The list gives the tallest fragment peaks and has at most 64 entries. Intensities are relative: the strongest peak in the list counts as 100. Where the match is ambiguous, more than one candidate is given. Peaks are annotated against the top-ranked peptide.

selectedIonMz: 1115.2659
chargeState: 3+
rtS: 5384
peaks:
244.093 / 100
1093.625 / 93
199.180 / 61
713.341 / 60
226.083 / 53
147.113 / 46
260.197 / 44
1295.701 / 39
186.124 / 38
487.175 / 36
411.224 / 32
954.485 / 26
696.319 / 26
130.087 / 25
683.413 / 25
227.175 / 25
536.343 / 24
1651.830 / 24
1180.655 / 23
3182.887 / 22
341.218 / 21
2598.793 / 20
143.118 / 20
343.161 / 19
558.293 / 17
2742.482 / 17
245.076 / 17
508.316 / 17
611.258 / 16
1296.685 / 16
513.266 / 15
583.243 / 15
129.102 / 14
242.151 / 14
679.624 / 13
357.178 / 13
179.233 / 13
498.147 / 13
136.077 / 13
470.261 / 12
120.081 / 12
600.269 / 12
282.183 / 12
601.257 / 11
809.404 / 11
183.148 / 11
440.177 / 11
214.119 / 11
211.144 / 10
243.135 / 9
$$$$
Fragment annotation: 147.113: y1 +K; 260.197: y2 +L; 536.343: y4 +YI; 683.413: y5 +F; 1093.625: y9; 1651.830: y14; 227.175: b2 +II; 341.218: b3 +N; 470.261: b4 +E; 713.341: b6 +NE; 954.485: b8 +IQ; 1180.655: b10 +LL; 129.102: y1-H2O; 130.087: y1-NH3; 2742.482: y24-H2O; 696.319: b6-NH3; 809.404: b7-NH3; 199.180: a2; 183.148: int(PL-CO); 186.124: int(NV-CO); 211.144: int(PL); 214.119: int(NV); 226.083: int(NE-H2O); 242.151: int(IQ); 243.135: int(EI); 244.093: int(NE); 245.076: int(DE); 282.183: int(PLA); 343.161: int(ENV); 357.178: int(INE); 411.224: int(PLAE); 487.175: int(NENE); 558.293: int(PLAEF); 120.081: imm F; 136.077: imm Y
What it could be:
  IINENEIQLLGIENVDELNSPLAEFYILK (0.90)
Modified residues: none; Matched intensity: 80%; Residues whose order the peaks leave open: N5-E6, I7-Q8, G11-V15, D16-S20, P21-E24, Y26-I27

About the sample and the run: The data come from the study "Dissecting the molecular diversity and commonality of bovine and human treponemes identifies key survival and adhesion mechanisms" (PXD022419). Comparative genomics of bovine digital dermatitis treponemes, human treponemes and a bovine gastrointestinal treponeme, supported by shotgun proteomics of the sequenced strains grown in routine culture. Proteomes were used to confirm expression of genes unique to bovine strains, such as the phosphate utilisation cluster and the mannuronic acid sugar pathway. Sample conditions: material: cell pellet. The protein sample was treated with trypsin for digestion. The measurements were made on Q Exactive.